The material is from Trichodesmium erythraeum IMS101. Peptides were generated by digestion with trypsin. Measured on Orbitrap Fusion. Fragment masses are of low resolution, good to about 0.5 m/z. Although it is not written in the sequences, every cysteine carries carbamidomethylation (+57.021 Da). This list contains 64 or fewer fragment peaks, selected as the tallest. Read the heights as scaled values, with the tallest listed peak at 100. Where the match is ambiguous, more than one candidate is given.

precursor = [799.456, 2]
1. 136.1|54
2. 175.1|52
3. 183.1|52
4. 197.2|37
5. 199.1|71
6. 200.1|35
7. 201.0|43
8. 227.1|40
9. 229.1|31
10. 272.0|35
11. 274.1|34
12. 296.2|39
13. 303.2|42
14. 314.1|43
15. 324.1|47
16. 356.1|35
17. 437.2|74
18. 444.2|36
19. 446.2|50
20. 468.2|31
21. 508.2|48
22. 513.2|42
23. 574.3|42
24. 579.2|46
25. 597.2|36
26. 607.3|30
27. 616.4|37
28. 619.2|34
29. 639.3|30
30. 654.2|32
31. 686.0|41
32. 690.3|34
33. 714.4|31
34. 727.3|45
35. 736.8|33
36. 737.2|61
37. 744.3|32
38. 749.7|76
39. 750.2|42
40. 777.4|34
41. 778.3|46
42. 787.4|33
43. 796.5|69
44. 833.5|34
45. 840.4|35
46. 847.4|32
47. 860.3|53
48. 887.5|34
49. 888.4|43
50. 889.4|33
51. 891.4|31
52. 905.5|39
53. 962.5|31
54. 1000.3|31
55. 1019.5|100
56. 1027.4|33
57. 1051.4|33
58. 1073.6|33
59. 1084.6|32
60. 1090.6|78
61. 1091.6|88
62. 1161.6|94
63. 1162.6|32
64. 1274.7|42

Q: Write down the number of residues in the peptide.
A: 14 residues long.

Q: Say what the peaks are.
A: 303.2 y2; 777.4 y6; 905.5 y7; 1019.5 y8; 1090.6 y9; 1161.6 y10; 1274.7 y11; 324.1 b3; 437.2 b4; 508.2 b5; 579.2 b6; 197.2 a2; 296.2 a3; 1162.6 y10 M+1

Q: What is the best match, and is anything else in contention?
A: [Gln->pyro-Glu]-QLVLAANQFIVDRK
Certainty: 99%

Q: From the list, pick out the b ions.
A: b3, b4, b5 and b6.

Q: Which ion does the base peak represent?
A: The peak at m/z 1019.5 belongs to y8, i.e. the last 8 residues (NQFIVDRK), charge 1+.

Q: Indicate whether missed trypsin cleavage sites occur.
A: 1 (after R13).

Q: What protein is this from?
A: Glycogen debranching enzyme, putative (Tery_2589, Q111N8), residues 327 to 340.